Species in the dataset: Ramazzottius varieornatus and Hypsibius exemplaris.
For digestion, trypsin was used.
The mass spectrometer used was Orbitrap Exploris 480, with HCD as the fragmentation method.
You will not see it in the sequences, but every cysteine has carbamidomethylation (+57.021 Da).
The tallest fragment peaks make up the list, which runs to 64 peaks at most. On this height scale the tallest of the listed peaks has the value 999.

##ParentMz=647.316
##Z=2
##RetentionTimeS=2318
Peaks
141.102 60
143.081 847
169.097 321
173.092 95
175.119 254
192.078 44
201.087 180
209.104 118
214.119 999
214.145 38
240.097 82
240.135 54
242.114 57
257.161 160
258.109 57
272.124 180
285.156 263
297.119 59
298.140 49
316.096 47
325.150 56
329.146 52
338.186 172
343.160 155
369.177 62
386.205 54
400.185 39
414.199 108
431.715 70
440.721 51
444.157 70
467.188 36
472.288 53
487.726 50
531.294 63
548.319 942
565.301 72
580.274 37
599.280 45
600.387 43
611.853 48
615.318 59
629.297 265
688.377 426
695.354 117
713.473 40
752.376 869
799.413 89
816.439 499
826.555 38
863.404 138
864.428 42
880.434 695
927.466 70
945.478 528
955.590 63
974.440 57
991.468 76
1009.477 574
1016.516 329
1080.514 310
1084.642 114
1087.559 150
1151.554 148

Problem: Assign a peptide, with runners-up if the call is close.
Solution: AAAAEQGM[Oxidation]PLYR
Confidence: 99%

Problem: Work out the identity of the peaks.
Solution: 143.081 b2; 173.092 internal AE-CO; 175.119 y1; 201.087 internal AE; 214.119 b3; 240.097 internal EQ-H2O; 257.161 a4; 258.109 internal EQ; 272.124 internal AAE; 285.156 b4; 329.146 internal AEQ; 338.186 y2; 343.160 internal AAAE; 386.205 a5; 400.185 internal AAEQ; 414.199 b5; 440.721 y7++; 531.294 y4-NH3; 548.319 y4; 599.280 b7; 615.318 precursor-CH4SO++; 688.377 y6-CH4SO; 695.354 y5; 752.376 y6; 816.439 y7-CH4SO; 863.404 y7-NH3; 880.434 y7; 945.478 y8-CH4SO; 991.468 y8-H2O; 1009.477 y8; 1016.516 y9-CH4SO; 1080.514 y9; 1087.559 y10-CH4SO; 1151.554 y10

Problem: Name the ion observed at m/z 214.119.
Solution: m/z: 214.119 | Ion: b3 | Description: the first 3 residues (AAA), charge 1+